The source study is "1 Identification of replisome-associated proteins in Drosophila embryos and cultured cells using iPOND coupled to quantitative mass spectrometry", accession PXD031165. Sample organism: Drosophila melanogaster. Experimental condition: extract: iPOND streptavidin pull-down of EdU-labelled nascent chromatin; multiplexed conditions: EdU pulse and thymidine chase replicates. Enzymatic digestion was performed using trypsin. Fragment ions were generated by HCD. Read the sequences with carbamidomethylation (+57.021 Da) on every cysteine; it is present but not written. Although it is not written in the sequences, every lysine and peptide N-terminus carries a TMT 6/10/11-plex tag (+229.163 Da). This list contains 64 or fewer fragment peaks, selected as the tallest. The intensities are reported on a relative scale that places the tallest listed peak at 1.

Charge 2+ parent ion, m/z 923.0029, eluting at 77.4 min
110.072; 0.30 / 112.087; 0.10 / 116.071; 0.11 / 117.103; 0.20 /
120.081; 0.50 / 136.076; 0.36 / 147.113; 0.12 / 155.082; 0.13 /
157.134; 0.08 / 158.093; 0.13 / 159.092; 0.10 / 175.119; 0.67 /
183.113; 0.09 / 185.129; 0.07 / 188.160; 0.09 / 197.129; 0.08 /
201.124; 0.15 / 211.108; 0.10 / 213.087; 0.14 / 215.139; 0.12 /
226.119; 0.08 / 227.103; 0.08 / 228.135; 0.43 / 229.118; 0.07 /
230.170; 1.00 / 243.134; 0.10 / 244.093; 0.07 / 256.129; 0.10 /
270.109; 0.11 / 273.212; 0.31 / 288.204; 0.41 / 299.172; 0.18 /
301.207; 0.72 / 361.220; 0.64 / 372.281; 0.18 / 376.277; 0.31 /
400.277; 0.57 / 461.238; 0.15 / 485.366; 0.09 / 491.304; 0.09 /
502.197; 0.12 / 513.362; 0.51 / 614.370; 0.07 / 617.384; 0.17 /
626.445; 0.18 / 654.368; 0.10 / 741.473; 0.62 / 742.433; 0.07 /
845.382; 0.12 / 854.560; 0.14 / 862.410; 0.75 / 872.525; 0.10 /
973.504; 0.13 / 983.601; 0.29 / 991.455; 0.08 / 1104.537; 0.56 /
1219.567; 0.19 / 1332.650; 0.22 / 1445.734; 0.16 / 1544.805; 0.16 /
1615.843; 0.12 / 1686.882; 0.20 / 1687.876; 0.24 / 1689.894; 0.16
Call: AVLIDLEPGTMDSVR
Probability: 99%
Mods: only the fixed ones; Molecular formula: C77[13C]4H138N19[15N]O26S; Mass error: -0.2 ppm; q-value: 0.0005; Order not fixed by the main ion series: P8-D12, S13-V14
Ions assigned: 112.087 is imm. R-NH3; 155.082 is internal PG; 158.093 is y1-NH3; 175.119 is y1; 201.124 is internal ID-CO; 215.139 is internal LE-CO; 227.103 is internal EP; 229.118 is internal ID; 230.170 is intact tag; 243.134 is internal LE; 256.129 is internal PGT; 273.212 is a1; 301.207 is b1; 361.220 is y3; 372.281 is a2; 400.277 is b2; 485.366 is a3; 502.197 is internal PGTMD; 513.362 is b3; 626.445 is b4; 741.473 is b5; 845.382 is y8-NH3; 854.560 is b6; 862.410 is y8; 983.601 is b7; 991.455 is y9; 1104.537 is y10; 1219.567 is y11; 1332.650 is y12; 1445.734 is y13; 1544.805 is y14